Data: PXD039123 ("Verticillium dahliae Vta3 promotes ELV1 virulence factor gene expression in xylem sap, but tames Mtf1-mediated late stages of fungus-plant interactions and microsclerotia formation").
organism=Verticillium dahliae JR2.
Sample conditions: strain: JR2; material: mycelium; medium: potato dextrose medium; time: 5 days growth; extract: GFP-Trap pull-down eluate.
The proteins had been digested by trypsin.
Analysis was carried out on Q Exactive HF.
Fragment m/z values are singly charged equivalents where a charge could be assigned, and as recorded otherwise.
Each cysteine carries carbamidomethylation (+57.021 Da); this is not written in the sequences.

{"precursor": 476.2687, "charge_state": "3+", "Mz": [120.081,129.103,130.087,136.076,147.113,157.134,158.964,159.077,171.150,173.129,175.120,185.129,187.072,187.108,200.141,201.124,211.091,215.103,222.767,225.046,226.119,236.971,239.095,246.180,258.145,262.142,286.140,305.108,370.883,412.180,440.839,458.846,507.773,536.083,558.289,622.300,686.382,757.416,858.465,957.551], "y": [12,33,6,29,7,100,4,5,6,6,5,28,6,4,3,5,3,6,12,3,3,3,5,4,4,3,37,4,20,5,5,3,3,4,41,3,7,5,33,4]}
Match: AIADVVTAKPGAADK, 99%
Molecular formula: C62H107N17O21 | Calculated monoisotopic mass: 1425.7827 Da | Precursor mass error: +1.1 ppm | Bonds covered: 8 of 14 | Protein: Profilin (BJF96_g202, A0A444S5Q3) | Position in protein: 46-60 | Taxon: Verticillium dahliae | Measured neutral mass: 1425.784 Da | Order not fixed by the main ion series: A1-I2, A3-V5, P10-A13
Peaks accounted for:
129.10 y1-H2O+
130.09 y1-NH3+
147.11 y1+
157.13 a2+
159.08 int. AD-CO
173.13 int. VT-CO
185.13 b2+
187.07 int. AD
187.11 int. DV-CO
200.14 int. AK
201.12 int. VT
215.10 int. DV
226.12 int. PGA
262.14 y2+
286.14 int. ADV
412.18 int. PGAAD
558.29 y6+
686.38 y7+
757.42 y8+
858.47 y9+
957.55 y10+